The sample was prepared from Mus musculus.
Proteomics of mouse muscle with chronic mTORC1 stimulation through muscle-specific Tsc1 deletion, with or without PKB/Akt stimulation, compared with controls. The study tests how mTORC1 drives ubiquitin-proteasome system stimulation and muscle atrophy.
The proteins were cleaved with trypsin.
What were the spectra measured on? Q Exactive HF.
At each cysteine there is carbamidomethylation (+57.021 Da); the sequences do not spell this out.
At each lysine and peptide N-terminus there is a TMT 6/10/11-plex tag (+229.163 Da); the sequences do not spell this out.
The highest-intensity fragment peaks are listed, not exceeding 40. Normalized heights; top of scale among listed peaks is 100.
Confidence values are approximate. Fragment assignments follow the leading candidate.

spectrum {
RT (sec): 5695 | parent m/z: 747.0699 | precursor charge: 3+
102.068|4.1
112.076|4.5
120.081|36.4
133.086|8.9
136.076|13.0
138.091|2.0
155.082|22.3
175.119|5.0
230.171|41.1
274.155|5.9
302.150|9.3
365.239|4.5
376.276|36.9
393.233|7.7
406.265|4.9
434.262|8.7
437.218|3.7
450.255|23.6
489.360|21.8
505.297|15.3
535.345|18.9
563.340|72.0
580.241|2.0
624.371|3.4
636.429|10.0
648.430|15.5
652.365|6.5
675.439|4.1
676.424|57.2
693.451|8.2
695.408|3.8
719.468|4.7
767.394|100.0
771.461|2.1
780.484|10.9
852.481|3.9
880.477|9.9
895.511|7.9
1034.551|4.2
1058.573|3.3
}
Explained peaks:
- 767.394: b5
- 676.424: y4-NH3
- 230.171: intact tag
- 376.276: y1
- 120.081: immonium F
- 155.082: internal-PG
- 489.360: y2
- 505.297: b3
- 136.076: immonium Y
- 780.484: y5
- 636.429: y3
- 880.477: b6
- 302.150: internal-PGF
- 434.262: b2
- 693.451: y4
- 895.511: y6
- 652.365: b4
- 406.265: a2
- 1034.551: b8
- 675.439: y4-H2O
- 852.481: a6
- 624.371: a4
- 1058.573: y7
- 580.241: internal-PGFYD
Best match: GFAFDIPGFYDSGFLK [99%]
Modifications: only the fixed ones
Formula: C104[13C]8H157N19[15N]2O27
Theoretical neutral mass: 2238.1767 Da
Cleavages seen: 13 of 15
Precursor neutral mass: 2238.188 Da
Residues whose order the peaks leave open: G1-F2, P7-G8